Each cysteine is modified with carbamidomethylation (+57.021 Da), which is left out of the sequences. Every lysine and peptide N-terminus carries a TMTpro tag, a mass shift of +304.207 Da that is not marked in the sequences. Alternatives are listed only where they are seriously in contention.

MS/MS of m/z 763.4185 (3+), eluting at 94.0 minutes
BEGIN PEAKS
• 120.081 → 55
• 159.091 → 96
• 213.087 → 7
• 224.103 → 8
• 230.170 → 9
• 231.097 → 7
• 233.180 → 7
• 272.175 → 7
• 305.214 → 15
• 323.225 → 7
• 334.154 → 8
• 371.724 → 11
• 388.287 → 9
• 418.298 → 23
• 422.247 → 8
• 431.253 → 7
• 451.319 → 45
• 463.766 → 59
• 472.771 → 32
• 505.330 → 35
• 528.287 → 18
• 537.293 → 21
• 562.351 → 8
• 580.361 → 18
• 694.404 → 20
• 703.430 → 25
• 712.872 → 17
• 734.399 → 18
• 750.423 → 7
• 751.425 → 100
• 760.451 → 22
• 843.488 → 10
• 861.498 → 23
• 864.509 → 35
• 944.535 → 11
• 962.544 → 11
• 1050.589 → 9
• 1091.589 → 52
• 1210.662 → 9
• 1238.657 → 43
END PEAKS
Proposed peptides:
1) LSPTGTTEFWLGNEK (prob. 0.99)
Modified residues: only the fixed ones; Molecular formula: C92[13C]14H164N20[15N]4O31; Calculated monoisotopic mass: 2287.2345 Da; Explained intensity: 76%; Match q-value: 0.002; Source protein: Fibrinogen gamma chain (FGG, P02679); Protein positions: 244-258; Protein's organism: Homo sapiens; Residues whose order the peaks leave open: P3-T4
Fragment assignments:
120.081: Imm-F
159.091: Imm-W
213.087: internal TE-H2O
231.097: internal TE
305.214: cleaved tag
334.154: internal FW
418.298: b1
451.319: y1
505.330: b2
562.351: y2-H2O
580.361: y2
694.404: y3
703.430: b4
734.399: y4-NH3
751.425: y4
760.451: b5
843.488: b6-H2O
861.498: b6
864.509: y5
944.535: b7-H2O
962.544: b7
1050.589: y6
1091.589: b8
1210.662: a9
1238.657: b9

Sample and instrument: The sample under study is from Homo sapiens. Proteins were proteolysed with trypsin. Which instrument and fragmentation? Orbitrap Exploris 480 and HCD.